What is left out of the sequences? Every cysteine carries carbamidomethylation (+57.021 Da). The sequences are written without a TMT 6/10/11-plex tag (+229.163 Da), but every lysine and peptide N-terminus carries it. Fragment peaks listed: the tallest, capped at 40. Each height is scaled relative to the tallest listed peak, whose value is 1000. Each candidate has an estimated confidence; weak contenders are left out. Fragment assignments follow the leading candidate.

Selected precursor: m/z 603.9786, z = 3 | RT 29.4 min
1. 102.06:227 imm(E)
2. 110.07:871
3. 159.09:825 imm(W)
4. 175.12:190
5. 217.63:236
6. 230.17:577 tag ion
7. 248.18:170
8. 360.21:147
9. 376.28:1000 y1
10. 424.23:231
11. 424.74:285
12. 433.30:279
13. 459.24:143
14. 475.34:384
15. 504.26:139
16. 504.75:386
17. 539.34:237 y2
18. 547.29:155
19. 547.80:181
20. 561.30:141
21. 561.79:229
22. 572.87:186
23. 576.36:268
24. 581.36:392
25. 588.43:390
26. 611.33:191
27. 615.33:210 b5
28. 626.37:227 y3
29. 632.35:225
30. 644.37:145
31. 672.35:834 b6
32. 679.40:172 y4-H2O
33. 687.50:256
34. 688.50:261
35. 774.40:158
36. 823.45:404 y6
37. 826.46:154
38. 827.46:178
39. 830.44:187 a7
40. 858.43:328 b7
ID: AEAGGGWEGS(-h2o)ASYK
Match confidence: low, 50%
Runners-up: AEAGGGWEGSAS(-h2o)YK, very low, 20%; none of these, very low, 30%
These differ only in where the modification sits.

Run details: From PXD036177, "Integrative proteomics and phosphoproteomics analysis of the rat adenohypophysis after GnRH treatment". The sample material stems from Rattus norvegicus. Sample details: material: adenohypophysis; multiplexed conditions: negative control and GnRH (gonadorelin) treated. Digest: trypsin. MS instrument: Q Exactive HF | fragmentation: HCD.